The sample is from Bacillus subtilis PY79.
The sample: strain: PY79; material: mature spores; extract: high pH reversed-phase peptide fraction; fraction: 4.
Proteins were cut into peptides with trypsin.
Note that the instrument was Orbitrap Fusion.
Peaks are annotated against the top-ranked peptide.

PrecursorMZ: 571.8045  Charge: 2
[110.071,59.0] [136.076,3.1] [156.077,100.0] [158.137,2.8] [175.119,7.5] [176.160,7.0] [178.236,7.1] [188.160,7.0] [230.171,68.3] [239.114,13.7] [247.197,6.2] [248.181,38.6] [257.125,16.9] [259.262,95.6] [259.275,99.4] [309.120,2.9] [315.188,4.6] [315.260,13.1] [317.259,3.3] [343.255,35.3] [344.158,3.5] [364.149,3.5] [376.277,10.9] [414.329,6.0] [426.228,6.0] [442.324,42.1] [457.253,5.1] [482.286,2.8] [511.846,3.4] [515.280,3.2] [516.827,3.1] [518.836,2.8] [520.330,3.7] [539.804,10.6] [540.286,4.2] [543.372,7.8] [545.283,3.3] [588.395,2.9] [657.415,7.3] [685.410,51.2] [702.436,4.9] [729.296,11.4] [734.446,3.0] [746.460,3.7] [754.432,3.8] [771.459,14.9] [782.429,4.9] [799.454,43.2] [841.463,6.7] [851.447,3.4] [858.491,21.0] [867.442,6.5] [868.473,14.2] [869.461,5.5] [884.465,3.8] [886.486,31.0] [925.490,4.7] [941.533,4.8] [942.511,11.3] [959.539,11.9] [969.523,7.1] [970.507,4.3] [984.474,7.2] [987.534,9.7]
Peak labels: 156.08 = y1, 257.13 = y2, 344.16 = y3, 343.26 = b1, 442.32 = b2, 685.41 = b4, 799.45 = b5, 886.49 = b6, 987.53 = b7, 239.11 = y2-H2O, 782.43 = b5-NH3, 868.47 = b6-H2O, 869.46 = b6-NH3, 969.52 = b7-H2O, 970.51 = b7-NH3, 315.26 = a1, 414.33 = a2, 543.37 = a3, 657.42 = a4, 771.46 = a5, 858.49 = a6, 959.54 = a7, 110.07 = imm H, 230.17 = whole tag
Match: [TMT6plex]-LVENNSTH
Probability correct: 99%
Not ruled out: nothing close
Elemental formula: C45[13C]4H80N13[15N]O17
Precursor mass error: +1.2 ppm
Intensity explained: 58%
Bond coverage: 6 of 7
Observed mass: 1141.594 Da